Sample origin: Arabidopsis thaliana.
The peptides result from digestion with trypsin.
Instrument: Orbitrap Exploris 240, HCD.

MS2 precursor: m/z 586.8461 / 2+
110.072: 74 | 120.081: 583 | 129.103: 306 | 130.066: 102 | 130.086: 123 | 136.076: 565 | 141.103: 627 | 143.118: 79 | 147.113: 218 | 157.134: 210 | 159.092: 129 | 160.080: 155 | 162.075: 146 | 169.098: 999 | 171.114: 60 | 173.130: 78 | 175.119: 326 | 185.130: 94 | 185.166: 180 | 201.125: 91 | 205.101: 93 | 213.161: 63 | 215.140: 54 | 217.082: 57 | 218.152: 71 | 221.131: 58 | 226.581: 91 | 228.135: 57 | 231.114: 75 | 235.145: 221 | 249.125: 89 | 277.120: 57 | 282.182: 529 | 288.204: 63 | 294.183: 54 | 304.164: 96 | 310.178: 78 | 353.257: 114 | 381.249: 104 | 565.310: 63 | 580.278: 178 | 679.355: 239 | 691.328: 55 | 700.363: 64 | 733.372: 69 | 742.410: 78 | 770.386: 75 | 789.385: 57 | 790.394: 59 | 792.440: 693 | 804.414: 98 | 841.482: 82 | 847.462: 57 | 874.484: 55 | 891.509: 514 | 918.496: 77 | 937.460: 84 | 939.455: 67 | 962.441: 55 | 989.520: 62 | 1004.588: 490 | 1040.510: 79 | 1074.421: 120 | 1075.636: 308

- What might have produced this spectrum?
  PALVLNNLYR
Assignment confidence: almost certain

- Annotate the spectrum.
    136.076 Y immonium
  141.103 a2+
  157.134 int(AL-CO)
  169.098 b2+
  175.119 y1+
  185.130 int(AL)
  185.166 int(LV-CO)
  213.161 int(LV)
  228.135 int(LN)
  282.182 b3+
  353.257 a4+
  381.249 b4+
  565.310 y4+
  679.355 y5+
  792.440 y6+
  874.484 y7-NH3+
  891.509 y7+
  1004.588 y8+
  1075.636 y9+